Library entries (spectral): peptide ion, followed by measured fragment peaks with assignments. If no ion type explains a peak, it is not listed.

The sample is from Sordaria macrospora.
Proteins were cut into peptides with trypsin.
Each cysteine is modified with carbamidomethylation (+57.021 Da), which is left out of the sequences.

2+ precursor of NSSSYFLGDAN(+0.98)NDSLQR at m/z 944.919
174.087,30 = a2;175.119,52 = y1;202.082,145 = b2;251.102,21 = int. SY;
271.103,42 = b3-H2O;283.144,22 = int. YF-CO;289.113,18 = b3;303.178,35 = y2;
311.138,29 = int. YF;320.124,51 = int. SSY-H2O;338.133,21 = int. SSY;358.136,111 = b4-H2O;
380.160,23 = int. SYF-H2O;398.171,35 = int. SYF;416.260,20 = y3;485.201,20 = int. SSYF;
503.295,176 = y4;521.199,61 = b5-H2O;522.183,19 = b5-NH3;618.318,49 = y5;
668.268,31 = b6-H2O;669.250,34 = b6-NH3;686.279,35 = b6;732.364,383 = y6;
781.353,19 = b7-H2O;782.332,20 = b7-NH3;829.380,21 = y7-H2O;830.363,23 = y7-NH3;
847.391,252 = y7;900.417,17 = y8-H2O;901.406,19 = y8-NH3;918.427,455 = y8;
1033.455,175 = y9;1072.468,38 = y10-H2O;1073.454,35 = y10-NH3;1090.475,1000 = y10;
1185.556,24 = y11-H2O;1203.560,528 = y11;1332.612,17 = y12-H2O;1350.628,428 = y12;
1513.690,131 = y13;1600.721,89 = y14;1687.759,37 = y15
Conf.: 90%
Close rivals: NSSSYFLGDANN(+0.98)DSLQR 5%

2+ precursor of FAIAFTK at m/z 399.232
84.081,23 = immonium K-NH3;86.097,160 = immonium L/I;120.081,1000 = immonium F;129.102,40 = y1-H2O;
130.086,18 = y1-NH3;147.113,66 = y1;157.133,28 = int. AI-CO;185.128,52 = int. AI;
191.118,425 = a2;219.113,215 = b2;230.149,37 = y2-H2O;248.160,170 = y2;
249.123,22 = int. FT;256.166,38 = int. AIA;320.160,21 = int. AFT;332.197,38 = b3;
377.220,11 = y3-H2O;395.228,134 = y3;433.245,15 = int. IAFT;448.253,11 = y4-H2O;
466.266,173 = y4;561.341,12 = y5-H2O;579.350,256 = y5;650.385,114 = y6
Conf.: 99%

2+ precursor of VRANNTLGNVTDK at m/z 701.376
129.102,858 = y1-H2O;130.086,209 = y1-NH3;147.113,692 = y1;262.139,711 = y2;
363.189,867 = y3;462.253,192 = y4;633.320,222 = y6;656.342,165 = b6;
769.426,546 = b7;826.450,238 = b8;940.499,1000 = b9;961.495,153 = y9;
1140.603,317 = b11;1255.622,631 = b12
Conf.: 99%